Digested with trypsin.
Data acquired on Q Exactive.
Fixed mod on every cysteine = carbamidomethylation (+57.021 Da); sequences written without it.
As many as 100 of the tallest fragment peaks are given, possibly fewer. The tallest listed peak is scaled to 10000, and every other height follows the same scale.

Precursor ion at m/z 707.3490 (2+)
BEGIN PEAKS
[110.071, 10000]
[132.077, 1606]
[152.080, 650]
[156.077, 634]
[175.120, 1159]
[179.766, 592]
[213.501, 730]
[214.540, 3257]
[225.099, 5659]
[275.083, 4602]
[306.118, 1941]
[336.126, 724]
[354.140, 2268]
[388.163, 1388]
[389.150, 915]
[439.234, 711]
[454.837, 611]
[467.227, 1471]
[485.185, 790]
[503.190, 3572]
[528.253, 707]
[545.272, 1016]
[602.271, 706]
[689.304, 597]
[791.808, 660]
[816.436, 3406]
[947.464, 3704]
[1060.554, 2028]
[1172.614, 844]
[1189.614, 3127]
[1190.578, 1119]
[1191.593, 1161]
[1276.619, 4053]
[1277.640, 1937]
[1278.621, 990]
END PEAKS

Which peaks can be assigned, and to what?
Imm-H	110.071
b2+	225.099
y11+	1276.619
y8+	947.464
y7+	816.436
y10+	1189.614
b3+	354.140
y9+	1060.554
b4+	467.227
y1+	175.120
y4+	545.272
b3-H2O+	336.126
y4-NH3+	528.253

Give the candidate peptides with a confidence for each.
HSEIMGTINQQR
ID confidence: firm

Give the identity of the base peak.
Peak at m/z 110.071, assigned Imm-H: the immonium ion of histidine.